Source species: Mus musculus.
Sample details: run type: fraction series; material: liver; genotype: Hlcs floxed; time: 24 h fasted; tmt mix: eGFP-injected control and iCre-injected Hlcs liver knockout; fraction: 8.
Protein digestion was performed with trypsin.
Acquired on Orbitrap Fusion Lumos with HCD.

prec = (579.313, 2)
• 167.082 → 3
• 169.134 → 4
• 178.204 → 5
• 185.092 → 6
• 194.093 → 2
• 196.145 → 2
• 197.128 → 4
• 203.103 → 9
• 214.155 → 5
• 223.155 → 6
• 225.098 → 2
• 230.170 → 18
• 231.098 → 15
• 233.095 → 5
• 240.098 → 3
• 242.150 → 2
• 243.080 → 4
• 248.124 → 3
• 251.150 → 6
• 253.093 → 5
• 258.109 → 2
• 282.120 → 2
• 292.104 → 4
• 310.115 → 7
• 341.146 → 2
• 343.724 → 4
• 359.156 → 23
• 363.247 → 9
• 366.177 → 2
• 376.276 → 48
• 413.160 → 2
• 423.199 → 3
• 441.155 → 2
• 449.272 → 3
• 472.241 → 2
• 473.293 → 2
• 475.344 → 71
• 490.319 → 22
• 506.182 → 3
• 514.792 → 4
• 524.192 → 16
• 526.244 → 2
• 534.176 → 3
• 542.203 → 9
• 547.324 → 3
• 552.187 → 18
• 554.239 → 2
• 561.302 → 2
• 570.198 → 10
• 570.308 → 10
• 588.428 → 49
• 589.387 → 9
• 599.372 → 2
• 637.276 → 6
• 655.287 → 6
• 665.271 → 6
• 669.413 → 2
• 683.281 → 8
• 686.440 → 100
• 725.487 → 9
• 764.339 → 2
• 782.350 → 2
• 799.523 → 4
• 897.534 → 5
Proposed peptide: EMGDHLVK(+229.16)
Confidence in the match: almost certain, 99%
PTMs: a TMT 6/10/11-plex tag on K8; Cleavages seen: 6 of 7; Order not fixed by the main ion series: G3-D4
Fragment ions: 475.344 -> y2 | 588.428 -> y3 | 376.276 -> y1 | 552.187 -> b5-H2O | 230.170 -> cleaved tag | 570.198 -> b5 | 570.308 -> parent-H2O++ | 725.487 -> y4 | 363.247 -> y4++ | 542.203 -> a5 | 683.281 -> b6 | 310.115 -> int(GDH) | 251.150 -> int(HL) | 665.271 -> b6-H2O | 655.287 -> a6 | 223.155 -> int(HL-CO) | 253.093 -> int(DH) | 233.095 -> a2 | 897.534 -> y6 | 514.792 -> y7++ | 243.080 -> b2-H2O | 423.199 -> int(GDHL) | 449.272 -> y6++ | 225.098 -> int(DH-CO) | 764.339 -> b7-H2O | 782.350 -> b7 | 441.155 -> int(MGDH) | 366.177 -> int(DHL)